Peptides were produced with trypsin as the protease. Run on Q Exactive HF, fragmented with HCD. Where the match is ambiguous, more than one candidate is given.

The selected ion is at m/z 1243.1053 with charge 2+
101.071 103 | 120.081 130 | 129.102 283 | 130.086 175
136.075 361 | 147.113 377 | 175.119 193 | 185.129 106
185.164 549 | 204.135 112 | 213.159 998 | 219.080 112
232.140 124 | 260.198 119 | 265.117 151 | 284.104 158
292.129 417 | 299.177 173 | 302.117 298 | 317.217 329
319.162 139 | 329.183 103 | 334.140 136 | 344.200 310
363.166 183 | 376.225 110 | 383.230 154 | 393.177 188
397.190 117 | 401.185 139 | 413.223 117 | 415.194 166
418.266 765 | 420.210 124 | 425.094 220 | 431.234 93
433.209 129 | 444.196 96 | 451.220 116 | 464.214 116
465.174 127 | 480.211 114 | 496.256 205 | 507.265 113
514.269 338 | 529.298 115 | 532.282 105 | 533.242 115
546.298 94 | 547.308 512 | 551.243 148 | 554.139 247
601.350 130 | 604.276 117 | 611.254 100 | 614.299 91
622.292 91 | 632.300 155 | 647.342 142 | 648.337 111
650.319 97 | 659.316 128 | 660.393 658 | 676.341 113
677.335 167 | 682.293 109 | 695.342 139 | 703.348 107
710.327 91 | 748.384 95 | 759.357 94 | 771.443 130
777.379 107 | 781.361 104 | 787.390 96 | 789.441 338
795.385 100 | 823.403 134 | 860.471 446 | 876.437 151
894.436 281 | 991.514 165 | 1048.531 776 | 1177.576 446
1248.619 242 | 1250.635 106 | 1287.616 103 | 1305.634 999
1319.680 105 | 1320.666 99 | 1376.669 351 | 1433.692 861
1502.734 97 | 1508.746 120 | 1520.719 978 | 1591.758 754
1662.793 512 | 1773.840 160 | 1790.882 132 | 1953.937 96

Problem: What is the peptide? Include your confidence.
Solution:
  VIMSTYQAASGAGAEGMAELETGIK	firm, 99%

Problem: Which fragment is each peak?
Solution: immonium Q (101.07), y1-H2O (129.10), y1-NH3 (130.09), immonium Y (136.08), y1 (147.11), a2 (185.16), b2 (213.16), internal MS (219.08), y2 (260.20), internal TY (265.12), internal YQ (292.13), y3 (317.22), b3 (344.20), internal YQA (363.17), internal TYQ (393.18), b4-H2O (413.22), y4 (418.27), b4 (431.23), internal IMST (433.21), internal TYQA (464.21), internal STYQ (480.21), b5-H2O (514.27), y5-H2O (529.30), b5 (532.28), y5 (547.31), y6 (660.39), b6-H2O (677.34), b6 (695.34), y17-H2O(2+) (787.39), y7 (789.44), b7 (823.40), y8 (860.47), b8-H2O (876.44), b8 (894.44), y9 (991.51), y10 (1048.53), y11 (1177.58), y12 (1248.62), y13-H2O (1287.62), y13 (1305.63), y14 (1376.67), y15 (1433.69), y16 (1520.72), y17 (1591.76), y18 (1662.79), y19-NH3 (1773.84), y20 (1953.94)